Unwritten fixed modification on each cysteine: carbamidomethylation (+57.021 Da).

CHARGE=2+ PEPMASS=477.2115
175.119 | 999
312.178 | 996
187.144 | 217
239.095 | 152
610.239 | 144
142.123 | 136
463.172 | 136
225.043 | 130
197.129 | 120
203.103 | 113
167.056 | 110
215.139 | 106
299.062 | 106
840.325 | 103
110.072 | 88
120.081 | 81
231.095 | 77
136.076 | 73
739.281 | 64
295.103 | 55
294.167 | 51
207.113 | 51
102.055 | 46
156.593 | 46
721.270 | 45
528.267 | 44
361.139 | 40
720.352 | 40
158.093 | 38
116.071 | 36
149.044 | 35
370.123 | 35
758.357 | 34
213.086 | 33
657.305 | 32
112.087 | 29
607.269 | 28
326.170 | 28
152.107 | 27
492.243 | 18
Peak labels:
- 175.12: y1+
- 610.24: y5+
- 739.28: y6+
- 840.33: y7+
- 215.14: b2+
- 158.09: y1-NH3+
- 721.27: y6-H2O+
- 361.14: y6-H2O++
- 197.13: b2-H2O+
- 326.17: b3-H2O+
- 187.14: a2+
- 203.10: internal-TE-CO
- 213.09: internal-TE-H2O
- 231.10: internal-TE
- 102.06: immonium E
- 112.09: immonium R-NH3
Interpretation: LTEGMSCR
Est. probability: 98%
Alternatives: -
Mods: only the fixed ones | Elemental formula: C36H64N12O14S2 | Calculated monoisotopic mass: 952.4106 Da | Explained intensity: 46% | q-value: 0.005 | Observed mass: 952.408 Da | Stretches of unproven order: G4-C7

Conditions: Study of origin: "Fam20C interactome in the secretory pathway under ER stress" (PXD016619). Sampled organism(s): Homo sapiens. Experimental condition: strain: HepG2; material: cells; genotype: FLAG-tagged Fam20C overexpression; extract: anti-FLAG immunoprecipitation, in-gel digest. The digest was prepared with trypsin. MS/MS on Q Exactive, fragmentation by HCD.